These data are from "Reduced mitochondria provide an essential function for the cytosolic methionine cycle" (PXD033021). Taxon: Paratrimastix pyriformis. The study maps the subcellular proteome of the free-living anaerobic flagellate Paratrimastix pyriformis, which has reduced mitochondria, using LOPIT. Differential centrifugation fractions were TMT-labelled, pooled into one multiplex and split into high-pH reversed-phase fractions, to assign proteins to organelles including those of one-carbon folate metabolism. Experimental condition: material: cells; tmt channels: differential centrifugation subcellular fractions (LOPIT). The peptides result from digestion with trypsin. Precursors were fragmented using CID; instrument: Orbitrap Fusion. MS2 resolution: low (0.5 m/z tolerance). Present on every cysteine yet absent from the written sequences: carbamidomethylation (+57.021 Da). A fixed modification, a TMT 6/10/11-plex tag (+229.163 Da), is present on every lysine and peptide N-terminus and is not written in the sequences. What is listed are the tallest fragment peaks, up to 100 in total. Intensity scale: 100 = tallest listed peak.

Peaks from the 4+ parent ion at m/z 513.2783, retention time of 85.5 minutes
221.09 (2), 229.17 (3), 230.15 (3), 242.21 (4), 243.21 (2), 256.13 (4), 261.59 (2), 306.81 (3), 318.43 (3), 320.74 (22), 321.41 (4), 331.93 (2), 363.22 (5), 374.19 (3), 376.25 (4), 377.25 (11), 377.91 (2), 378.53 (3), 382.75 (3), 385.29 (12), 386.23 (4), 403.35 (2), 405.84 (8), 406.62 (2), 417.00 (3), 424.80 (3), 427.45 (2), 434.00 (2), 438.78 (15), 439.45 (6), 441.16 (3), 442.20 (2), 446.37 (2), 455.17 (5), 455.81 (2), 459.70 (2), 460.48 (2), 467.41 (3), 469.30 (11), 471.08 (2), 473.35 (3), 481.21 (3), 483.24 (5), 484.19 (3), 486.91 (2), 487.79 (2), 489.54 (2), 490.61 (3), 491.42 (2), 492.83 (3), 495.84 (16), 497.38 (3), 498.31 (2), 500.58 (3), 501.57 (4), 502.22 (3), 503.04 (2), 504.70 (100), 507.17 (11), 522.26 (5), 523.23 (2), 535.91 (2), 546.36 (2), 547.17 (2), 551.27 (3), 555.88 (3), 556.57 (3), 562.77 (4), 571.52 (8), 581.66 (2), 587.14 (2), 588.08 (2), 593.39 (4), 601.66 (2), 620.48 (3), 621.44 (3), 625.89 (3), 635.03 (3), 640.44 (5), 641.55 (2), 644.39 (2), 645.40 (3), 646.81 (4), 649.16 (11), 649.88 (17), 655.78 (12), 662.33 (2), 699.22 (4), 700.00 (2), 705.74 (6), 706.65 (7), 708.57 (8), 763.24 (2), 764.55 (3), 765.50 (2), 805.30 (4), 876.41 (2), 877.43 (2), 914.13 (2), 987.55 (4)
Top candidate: SGHEIGVEFTELHPIR
Estimated probability: 0.99
Elemental formula: C89[13C]4H145N24[15N]O27
Error: -0.3 ppm
Intensity explained: 21%
Cleavages seen: 10 of 15
Organism: Paratrimastix pyriformis
Explained peaks: 320.74 is b4^2+, 385.29 is y3, 377.25 is b5^2+, 649.16 is y11^2+, 507.17 is y8^2+, 571.52 is y9^2+, 708.57 is b11^2+, 405.84 is b6^2+, 522.26 is y4, 386.23 is y3 M+1, 764.55 is y6, 374.19 is b2, 523.23 is y4 M+1